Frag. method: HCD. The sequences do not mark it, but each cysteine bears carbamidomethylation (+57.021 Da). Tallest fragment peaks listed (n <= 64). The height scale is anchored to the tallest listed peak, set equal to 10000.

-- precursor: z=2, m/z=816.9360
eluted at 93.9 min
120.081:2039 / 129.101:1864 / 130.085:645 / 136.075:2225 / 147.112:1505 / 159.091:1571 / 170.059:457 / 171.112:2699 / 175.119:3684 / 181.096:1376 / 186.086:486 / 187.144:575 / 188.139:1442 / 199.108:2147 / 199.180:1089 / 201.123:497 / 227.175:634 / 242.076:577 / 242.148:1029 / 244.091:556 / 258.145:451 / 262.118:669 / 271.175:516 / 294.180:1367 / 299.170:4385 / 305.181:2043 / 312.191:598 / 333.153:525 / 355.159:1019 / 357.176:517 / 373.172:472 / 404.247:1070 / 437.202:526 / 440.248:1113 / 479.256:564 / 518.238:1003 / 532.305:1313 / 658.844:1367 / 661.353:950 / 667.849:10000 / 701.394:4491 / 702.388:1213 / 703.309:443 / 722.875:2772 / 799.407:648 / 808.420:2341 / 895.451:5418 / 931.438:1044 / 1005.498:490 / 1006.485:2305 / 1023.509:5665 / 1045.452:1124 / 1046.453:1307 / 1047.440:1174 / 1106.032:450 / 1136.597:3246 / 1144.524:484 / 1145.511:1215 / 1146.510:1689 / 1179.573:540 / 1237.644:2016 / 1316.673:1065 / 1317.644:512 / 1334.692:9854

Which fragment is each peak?
- imm(F), 120.081
- y1-H2O, 129.101
- y1-NH3, 130.085
- y1, 147.112
- b2, 171.112
- int PT-H2O, 181.096
- int GQ, 186.086
- int PT, 199.108
- int IQ, 242.148
- int VGT, 258.145
- a3, 271.175
- int PTI-H2O, 294.180
- b3, 299.170
- y3, 305.181
- int PTI, 312.191
- int EQV, 357.176
- y4, 404.247
- int QPTI, 440.248
- b5-H2O, 479.256
- y5, 532.305
- y12-H2O(2+), 658.844
- y6, 661.353
- y12(2+), 667.849
- y13-H2O(2+), 722.875
- y7, 808.420
- y8, 895.451
- y9-H2O, 1005.498
- y9-NH3, 1006.485
- y9, 1023.509
- y10, 1136.597
- y11, 1237.644
- y12-H2O, 1316.673
- y12, 1334.692

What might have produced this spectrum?
LGQPTIQSFEQVGTK (confidence 99%)